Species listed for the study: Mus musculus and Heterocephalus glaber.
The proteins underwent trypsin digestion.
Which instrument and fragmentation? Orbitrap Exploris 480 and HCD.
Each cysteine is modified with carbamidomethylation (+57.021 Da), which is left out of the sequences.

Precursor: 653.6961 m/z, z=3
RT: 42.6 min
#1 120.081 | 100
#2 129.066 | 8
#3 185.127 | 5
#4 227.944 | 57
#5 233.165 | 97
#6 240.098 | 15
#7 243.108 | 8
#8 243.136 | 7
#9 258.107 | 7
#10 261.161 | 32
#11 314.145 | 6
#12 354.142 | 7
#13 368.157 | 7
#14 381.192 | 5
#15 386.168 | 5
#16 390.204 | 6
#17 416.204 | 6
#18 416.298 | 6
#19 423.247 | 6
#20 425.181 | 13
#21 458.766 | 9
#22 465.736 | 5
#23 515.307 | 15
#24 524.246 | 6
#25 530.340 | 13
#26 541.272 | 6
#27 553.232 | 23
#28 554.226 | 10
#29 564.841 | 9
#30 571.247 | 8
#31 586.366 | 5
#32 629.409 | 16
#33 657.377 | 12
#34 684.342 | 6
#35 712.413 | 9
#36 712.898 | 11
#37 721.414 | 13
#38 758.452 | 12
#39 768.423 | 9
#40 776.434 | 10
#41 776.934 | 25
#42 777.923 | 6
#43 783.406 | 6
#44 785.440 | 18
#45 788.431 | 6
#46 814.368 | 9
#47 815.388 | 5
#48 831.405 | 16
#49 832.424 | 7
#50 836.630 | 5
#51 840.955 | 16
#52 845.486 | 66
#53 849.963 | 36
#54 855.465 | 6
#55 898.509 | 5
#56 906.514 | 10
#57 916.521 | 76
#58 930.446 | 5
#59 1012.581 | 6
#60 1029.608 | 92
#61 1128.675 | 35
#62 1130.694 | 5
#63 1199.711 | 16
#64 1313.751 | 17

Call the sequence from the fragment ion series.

Neutral mass 1958.066 Da (precursor m/z 653.6961, 3+).

With water plus a proton (19.018) as the starting point, the y ladder from the C-terminus reads:
y? 416.298: +397.280 = a gap that this step does not resolve
y? 530.340: +114.042 = N
y? 629.409: +99.069 = V
y? 758.452: +129.043 = E
y? 845.486: +87.034 = S
y? 916.521: +71.035 = A
y? 1029.608: +113.087 = L/I
y? 1128.675: +99.067 = V
y? 1199.711: +71.036 = A
y? 1313.751: +114.040 = N
Subtract the last y ion from the whole peptide (MH+): 645.32 = a gap that this step does not resolve

b ions read from the N-terminal end; the starting point is a proton (1.007):
b2 261.161: +260.154 = tentatively F + L/I, order unknown
b3 390.204: +129.043 = E
b? 831.405: +441.201 = a gap that this step does not resolve

b 390.204 plus y 1313.751 differs from the neutral mass plus two protons by 256.13 = a mass that would fit Q + Q

Putting the steps together: <gap 260.154>E<gap 256.13>NAVLASEVN<gap 397.280>. This is not a full sequence. Each L may be isoleucine.

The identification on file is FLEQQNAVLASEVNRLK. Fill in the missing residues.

260.154 Da is FL, whose residues add up to 260.152.
256.13 Da is QQ, whose residues add up to 256.117.
397.280 Da is RLK, whose residues add up to 397.280.
Whole peptide: calculated 1958.059 Da, measured 1958.066.

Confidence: confident
Annotated peaks: 120.08 is Imm-F, 185.13 is int. LA, 233.17 is a2, 240.10 is int. EQ-H2O, 243.11 is int. QN, 243.14 is int. LE, 258.11 is int. EQ, 261.16 is b2, 314.15 is int. QNA, 368.16 is int. EQQ-H2O, 386.17 is int. EQQ, 390.20 is b3, 416.30 is y3, 423.25 is y7^2, 458.77 is y8^2, 515.31 is y9^2, 530.34 is y4, 564.84 is y10^2, 629.41 is y5, 657.38 is y12^2, 712.41 is y13-H2O^2, 712.90 is y13-NH3^2, 721.41 is y13^2, 758.45 is y6, 776.43 is y14-H2O^2, 776.93 is y14-NH3^2, 785.44 is y14^2, 814.37 is b7-NH3, 831.41 is b7, 840.96 is y15-H2O^2, 845.49 is y7, 849.96 is y15^2, 898.51 is y8-H2O, 916.52 is y8, 1012.58 is y9-NH3, 1029.61 is y9, 1128.68 is y10, 1199.71 is y11, 1313.75 is y12